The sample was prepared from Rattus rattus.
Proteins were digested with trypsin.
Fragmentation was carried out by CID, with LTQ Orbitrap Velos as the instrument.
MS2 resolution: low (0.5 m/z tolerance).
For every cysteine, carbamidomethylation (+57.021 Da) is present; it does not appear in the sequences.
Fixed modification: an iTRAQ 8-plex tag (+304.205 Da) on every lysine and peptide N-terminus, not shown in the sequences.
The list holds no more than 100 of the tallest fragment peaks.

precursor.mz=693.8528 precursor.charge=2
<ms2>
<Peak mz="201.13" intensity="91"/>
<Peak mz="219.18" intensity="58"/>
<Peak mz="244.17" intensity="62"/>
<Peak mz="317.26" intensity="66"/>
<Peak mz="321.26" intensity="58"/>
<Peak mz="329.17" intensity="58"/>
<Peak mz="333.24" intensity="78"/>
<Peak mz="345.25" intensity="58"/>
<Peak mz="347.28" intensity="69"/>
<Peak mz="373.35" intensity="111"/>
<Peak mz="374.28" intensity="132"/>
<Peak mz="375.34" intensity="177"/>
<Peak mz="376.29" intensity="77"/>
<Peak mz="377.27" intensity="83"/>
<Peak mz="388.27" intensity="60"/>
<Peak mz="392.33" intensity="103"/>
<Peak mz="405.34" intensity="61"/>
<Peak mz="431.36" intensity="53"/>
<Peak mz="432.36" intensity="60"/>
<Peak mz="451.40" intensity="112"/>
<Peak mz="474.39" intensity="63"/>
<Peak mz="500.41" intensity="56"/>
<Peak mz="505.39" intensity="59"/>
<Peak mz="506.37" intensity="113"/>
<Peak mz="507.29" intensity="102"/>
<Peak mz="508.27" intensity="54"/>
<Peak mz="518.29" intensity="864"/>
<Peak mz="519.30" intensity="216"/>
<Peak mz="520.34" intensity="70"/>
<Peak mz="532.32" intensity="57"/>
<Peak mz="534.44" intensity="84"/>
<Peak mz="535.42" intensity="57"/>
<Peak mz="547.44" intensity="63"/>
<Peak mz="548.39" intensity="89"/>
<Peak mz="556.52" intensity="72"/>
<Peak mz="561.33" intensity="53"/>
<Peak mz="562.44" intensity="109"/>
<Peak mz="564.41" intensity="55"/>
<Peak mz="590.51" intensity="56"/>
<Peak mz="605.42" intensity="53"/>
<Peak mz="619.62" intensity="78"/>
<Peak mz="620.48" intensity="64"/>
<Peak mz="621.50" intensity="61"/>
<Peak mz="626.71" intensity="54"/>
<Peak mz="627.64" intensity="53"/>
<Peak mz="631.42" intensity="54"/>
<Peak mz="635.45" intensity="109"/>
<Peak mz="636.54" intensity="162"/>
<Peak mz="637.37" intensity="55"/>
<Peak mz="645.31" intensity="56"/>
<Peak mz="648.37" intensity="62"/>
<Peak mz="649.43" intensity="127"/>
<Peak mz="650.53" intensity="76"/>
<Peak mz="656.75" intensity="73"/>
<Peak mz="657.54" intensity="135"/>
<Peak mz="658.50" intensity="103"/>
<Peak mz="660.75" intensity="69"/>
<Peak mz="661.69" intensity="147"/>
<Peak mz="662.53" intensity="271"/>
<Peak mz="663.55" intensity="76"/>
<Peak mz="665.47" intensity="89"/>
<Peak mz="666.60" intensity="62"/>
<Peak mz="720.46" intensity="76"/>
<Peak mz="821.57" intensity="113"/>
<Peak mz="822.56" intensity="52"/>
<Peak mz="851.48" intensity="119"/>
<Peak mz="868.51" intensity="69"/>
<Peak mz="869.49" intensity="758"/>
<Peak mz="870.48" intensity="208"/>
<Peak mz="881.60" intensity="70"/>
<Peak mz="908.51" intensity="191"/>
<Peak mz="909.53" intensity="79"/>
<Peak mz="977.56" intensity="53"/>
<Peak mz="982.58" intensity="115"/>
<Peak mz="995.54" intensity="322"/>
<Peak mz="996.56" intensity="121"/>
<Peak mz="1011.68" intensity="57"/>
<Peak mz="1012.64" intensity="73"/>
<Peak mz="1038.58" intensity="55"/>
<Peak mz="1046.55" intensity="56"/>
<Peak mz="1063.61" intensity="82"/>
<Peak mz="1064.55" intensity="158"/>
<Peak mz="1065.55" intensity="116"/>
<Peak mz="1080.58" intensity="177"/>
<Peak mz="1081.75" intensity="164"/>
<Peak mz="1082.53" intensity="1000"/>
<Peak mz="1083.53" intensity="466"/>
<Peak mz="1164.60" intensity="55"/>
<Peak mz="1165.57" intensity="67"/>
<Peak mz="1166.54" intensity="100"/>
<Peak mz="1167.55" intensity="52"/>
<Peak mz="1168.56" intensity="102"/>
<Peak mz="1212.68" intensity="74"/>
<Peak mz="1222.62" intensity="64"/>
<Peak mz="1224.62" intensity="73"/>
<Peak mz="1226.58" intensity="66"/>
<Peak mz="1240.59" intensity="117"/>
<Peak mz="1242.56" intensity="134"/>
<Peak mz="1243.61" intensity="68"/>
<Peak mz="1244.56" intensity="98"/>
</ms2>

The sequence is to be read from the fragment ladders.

Precursor (2+) at m/z 693.8528: neutral mass 1385.691 Da.

y ions read from the C-terminal end; the starting point is water plus a proton (19.018):
y? 405.34: +386.32 = a gap of unknown composition
y? 518.29: +112.95 = L/I
y? 720.46: +202.17 = a gap that could be A + M, or D + S, or T + T
y? 821.57: +101.11 = T
y? 908.51: +86.94 = S
y? 995.54: +87.03 = S
Subtract the last y ion from the whole peptide (MH+): 391.16 = S with the terminal +304.21

b ladder as read from the N-terminus, with a proton (1.007) as the base:
b1 392.33: +391.32 = S with the terminal +304.21
b? 869.49: +477.16 = a gap of unknown composition
b? 982.58: +113.09 = L/I
b? 1212.68: +230.10 = a gap that could be D + D, or E + T, or M + V
The last b ion falls 156.01 short of MH+ minus water, which corresponds to R

Result: SSST(202.17 Da)L(230.10 Da)R, incomplete where a mass is shown. Read L as L or I.

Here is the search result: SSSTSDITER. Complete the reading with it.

The gap of 202.17 is SD, calculated 202.059.
The gap of 230.10 is TE, calculated 230.090.
Its calculated mass is 1385.694 Da, and the precursor gives 1385.691.

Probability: 0.99
Explained peaks:
* 405.34 = y3
* 518.29 = y4
* 317.26 = y5 2+
* 720.46 = y6
* 821.57 = y7
* 908.51 = y8
* 995.54 = y9
* 392.33 = b1
* 869.49 = b6
* 982.58 = b7
* 1212.68 = b9
* 388.27 = y3-NH3
* 500.41 = y4-H2O
* 977.56 = y9-H2O
* 548.39 = b3-H2O
* 649.43 = b4-H2O
* 851.48 = b6-H2O
* 451.40 = a2
* 519.30 = y4 M+1
* 822.56 = y7 M+1
* 870.48 = b6 M+1
* 909.53 = y8 M+1
* 996.56 = y9 M+1